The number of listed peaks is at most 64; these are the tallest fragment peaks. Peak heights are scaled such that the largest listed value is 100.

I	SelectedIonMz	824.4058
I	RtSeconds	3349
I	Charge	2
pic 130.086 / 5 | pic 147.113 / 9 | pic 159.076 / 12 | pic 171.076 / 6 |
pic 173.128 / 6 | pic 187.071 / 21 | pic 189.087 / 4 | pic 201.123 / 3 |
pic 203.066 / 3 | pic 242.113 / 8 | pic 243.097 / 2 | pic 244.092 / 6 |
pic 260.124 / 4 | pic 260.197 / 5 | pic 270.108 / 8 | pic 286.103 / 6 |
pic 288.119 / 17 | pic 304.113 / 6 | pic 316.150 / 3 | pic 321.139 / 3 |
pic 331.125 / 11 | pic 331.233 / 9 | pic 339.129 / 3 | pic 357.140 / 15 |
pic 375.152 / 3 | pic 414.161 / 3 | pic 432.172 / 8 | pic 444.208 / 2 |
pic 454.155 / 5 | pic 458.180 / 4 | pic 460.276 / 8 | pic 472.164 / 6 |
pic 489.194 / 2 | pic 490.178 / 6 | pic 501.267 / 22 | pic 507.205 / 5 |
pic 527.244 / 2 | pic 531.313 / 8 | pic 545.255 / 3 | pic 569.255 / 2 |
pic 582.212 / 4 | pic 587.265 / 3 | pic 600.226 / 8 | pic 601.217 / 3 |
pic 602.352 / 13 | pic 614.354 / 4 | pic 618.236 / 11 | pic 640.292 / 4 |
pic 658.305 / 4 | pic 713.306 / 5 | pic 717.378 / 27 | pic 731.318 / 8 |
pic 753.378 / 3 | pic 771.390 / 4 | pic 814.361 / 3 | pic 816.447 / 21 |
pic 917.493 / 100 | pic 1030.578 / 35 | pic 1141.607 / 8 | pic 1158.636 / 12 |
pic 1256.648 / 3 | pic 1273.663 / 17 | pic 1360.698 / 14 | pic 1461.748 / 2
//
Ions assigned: y1 +K 147.113, y2 +I 260.197, y3 +A 331.233, y4 +E 460.276, y5 +A 531.313, y6 +A 602.352, y7 +D 717.378, y8 +V 816.447, y9 +T 917.493, y10 +I 1030.578, y11 +Q 1158.636, y12 +D 1273.663, y13 +S 1360.698, y14 +T 1461.748, b2 +DA 187.071, b3 +T 288.119, b4 +S 375.152, b5 +D 490.178, b6 +Q 618.236, b7 +I 731.318, y1-NH3 130.086, y11-NH3 1141.607, y12-NH3 1256.648, b3-H2O 270.108, b4-H2O 357.140, b5-H2O 472.164, b6-H2O 600.226, b7-H2O 713.306, b8-H2O 814.361, a2 159.076, a3 260.124, int. TS-H2O 171.076, int. TV-CO 173.128, int. TS 189.087, int. TV 201.123, int. SD 203.066, int. DQ 244.092, int. TSD-H2O 286.103, int. TSD 304.113, int. TVD 316.150, int. SDQ 331.125, int. TSDQ 432.172, int. SDQI 444.208
Proposed peptides:
1) DATSDQITVDAAEAIK (0.99)
Mods: none; Formula: C68H114N18O29; Monoisotopic mass: 1646.7999 Da; Precursor mass error: -1.7 ppm; Matched intensity: 84%; Cleavages seen: 14 of 15; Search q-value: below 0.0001; Observed mass: 1646.797 Da

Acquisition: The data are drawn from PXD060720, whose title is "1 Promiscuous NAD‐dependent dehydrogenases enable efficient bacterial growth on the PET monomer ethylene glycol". The sample material stems from Paracoccus denitrificans SD1. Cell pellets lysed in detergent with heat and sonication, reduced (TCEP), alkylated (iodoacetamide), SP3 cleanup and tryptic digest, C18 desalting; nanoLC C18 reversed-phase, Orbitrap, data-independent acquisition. Sample conditions: material: cells. Digestion of the proteins employed trypsin. Instrument = Orbitrap Exploris 480; fragmentation = HCD.